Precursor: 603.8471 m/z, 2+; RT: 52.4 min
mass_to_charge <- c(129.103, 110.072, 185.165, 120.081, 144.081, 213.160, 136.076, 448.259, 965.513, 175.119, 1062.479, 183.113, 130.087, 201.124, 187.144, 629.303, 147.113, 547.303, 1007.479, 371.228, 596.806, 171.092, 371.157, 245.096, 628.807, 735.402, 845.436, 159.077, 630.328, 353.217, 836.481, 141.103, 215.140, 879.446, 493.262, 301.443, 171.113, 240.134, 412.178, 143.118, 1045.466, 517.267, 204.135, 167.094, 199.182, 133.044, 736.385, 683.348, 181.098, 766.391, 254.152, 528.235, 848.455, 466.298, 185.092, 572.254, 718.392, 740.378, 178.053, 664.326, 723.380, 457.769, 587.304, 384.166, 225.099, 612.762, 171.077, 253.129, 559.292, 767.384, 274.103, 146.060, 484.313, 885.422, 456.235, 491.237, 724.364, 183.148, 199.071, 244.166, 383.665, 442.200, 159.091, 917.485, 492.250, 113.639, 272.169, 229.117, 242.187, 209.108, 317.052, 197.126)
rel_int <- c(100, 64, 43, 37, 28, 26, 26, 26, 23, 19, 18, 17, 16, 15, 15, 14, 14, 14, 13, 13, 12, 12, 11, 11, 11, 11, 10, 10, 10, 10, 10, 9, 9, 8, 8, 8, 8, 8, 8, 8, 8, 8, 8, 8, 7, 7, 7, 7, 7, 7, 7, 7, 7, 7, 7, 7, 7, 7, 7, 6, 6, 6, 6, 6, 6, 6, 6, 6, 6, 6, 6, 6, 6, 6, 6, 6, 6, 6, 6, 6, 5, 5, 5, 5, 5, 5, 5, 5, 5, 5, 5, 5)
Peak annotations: 147.113 = y1 +K, 204.135 = y2 +G, 448.259 = y4 +PF, 723.380 = y6 +FQ, 836.481 = y7 +L, 965.513 = y8 +E, 547.303 = y9^2 +K, 242.187 = b2 +IK, 371.228 = b3 +E, 484.313 = b4 +L, 129.103 = y1-H2O, 130.087 = y1-NH3, 559.292 = y5-NH3, 353.217 = b3-H2O, 466.298 = b4-H2O, 120.081 = F immonium
Peptide call: IKELFQPFGK [0.99]
Modified residues: none | Formula: C59H91N13O14 | Calculated mass: 1205.6808 Da | Error: -1.0 ppm | Matched intensity: 28% | From protein: RNA-binding protein 14 (zgc:77262, Q6P0G2) | Residues: 94-103

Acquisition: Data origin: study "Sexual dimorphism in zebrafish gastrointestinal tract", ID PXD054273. This sample is of Danio rerio origin. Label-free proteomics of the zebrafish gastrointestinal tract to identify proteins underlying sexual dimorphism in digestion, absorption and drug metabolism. Conditions of this sample: material: gastrointestinal tract. Peptides were produced with trypsin as the protease. Fragmentation was carried out by HCD, with Q Exactive HF as the instrument.